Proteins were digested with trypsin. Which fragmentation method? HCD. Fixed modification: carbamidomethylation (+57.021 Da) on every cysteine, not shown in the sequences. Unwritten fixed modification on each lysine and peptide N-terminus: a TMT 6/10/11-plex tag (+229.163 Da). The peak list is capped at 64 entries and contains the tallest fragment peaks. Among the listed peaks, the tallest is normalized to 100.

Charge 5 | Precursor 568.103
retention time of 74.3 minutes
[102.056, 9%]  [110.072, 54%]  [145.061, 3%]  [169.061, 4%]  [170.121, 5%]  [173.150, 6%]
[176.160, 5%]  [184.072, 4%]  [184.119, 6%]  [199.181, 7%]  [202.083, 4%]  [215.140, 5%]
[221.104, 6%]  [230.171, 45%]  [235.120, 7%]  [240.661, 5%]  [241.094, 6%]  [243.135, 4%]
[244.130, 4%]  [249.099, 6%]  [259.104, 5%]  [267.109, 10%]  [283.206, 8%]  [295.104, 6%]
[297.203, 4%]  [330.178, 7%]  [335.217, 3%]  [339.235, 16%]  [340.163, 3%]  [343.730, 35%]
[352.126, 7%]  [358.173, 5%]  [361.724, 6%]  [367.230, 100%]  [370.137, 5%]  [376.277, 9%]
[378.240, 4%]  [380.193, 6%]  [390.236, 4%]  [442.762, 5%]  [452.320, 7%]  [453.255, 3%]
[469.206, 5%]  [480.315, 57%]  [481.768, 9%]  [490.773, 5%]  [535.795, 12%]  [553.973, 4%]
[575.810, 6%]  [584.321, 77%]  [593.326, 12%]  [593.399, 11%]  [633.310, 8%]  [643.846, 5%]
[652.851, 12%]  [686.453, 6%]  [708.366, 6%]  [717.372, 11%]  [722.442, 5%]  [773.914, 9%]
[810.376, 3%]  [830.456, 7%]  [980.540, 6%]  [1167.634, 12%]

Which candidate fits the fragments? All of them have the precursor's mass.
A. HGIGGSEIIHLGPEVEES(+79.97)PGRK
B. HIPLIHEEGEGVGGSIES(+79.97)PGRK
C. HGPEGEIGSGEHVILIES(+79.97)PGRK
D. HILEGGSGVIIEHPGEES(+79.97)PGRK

Candidate D. Matched b and y ions stand at 7 for A, 7 for B, 5 for C and 15 for D.

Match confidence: near certain
Peak identities:
b1	367.230
y9-H3PO4++	584.321
b2	480.315
immonium H	110.072
tag ion	230.171
y4++	343.730
a1	339.235
y9-H3PO4	1167.634
y10-H3PO4++	652.851
y8-H3PO4++	535.795
y11-H3PO4++	717.372
b3	593.399
EH internal	267.109
y12-H3PO4++	773.914
y1	376.277
b8-H2O++	481.768
immonium E	102.056
y9++	633.310
y13-H3PO4++	830.456
a2	452.320
HP internal	235.120
b1++	184.119
y4	686.453
IEH internal	380.193
b4++	361.724
b8	980.540
EH-H2O internal	249.099
b8++	490.773
b2++	240.661
y6-H3PO4++	442.762
GGSG internal	259.104
LE-CO internal	215.140
b4	722.442
LE internal	243.135
GGS-H2O internal	184.072
b3++	297.203
SGV internal	244.130
GGS internal	202.083
b5++	390.236
y5-H3PO4++	378.240
y4-NH3++	335.217
GS internal	145.061
b7-H2O++	453.255